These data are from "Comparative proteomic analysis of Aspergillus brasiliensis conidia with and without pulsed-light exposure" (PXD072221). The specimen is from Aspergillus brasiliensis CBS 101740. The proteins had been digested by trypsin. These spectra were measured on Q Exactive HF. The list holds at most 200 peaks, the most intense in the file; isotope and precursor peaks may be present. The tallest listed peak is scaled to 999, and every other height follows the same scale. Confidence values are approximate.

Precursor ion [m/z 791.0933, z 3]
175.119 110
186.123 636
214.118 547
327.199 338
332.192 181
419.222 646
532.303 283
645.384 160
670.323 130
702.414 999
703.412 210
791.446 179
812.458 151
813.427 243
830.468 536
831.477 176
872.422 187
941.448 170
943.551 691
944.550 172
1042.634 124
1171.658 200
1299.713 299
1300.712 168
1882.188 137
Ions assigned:
332.192 → y4
419.222 → y5 +S
532.303 → y6 +I
645.384 → y7 +L
702.414 → y8 +G
830.468 → y9 +Q
943.551 → y10 +L
1042.634 → y11 +V
1171.658 → y12 +E
1299.713 → y14 +GA
214.118 → b2 +NV
327.199 → b3 +L
872.422 → b10
812.458 → y9-H2O
813.427 → y9-NH3
670.323 → b7-NH3
941.448 → b11-H2O
186.123 → a2
703.412 → y8 iso1
831.477 → y9 iso1
944.550 → y10 iso1
1300.712 → y14 iso1
Sequence: NVLMTGAGAGSIGAEVLQGLISGGAK (secure, 99%)
Molecular formula: C101H175N29O34S
Bond coverage: 13 of 25
Protein: Fatty acid synthase subunit alpha (ASPBRDRAFT_205359, A0A1L9UUG5)
Residues: 654-679
Organism: Aspergillus brasiliensis